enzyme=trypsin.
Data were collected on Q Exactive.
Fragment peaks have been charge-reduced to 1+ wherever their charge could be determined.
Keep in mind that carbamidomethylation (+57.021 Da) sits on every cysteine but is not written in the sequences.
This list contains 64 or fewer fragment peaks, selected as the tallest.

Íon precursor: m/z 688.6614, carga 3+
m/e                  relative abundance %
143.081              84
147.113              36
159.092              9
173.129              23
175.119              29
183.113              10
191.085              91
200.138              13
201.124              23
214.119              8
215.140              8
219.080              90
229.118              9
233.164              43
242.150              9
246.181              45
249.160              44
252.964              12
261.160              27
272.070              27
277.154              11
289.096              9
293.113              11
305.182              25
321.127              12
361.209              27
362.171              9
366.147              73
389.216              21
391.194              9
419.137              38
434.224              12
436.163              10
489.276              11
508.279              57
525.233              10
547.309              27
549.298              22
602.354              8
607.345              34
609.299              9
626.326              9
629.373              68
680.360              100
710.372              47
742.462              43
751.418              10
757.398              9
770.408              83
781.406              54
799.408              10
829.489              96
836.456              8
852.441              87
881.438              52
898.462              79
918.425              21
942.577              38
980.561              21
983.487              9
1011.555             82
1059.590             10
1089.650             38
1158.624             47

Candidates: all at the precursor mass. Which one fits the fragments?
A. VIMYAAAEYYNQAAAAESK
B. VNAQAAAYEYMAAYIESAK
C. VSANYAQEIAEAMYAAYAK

B = VNAQAAAYEYMAAYIESAK. Number of matched b and y ions: 2 for A, 11 for B and 1 for C.

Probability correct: 99%
Labelled peaks: [(852.441, "y8"), (781.406, "y7"), (710.372, "y6"), (147.113, "y1"), (547.309, "y5"), (305.182, "y3"), (201.124, "y2-NH3"), (918.425, "b9"), (200.138, "y2-H2O"), (434.224, "y4"), (609.299, "b7-NH3"), (983.487, "y9"), (626.326, "b7"), (214.119, "b2")]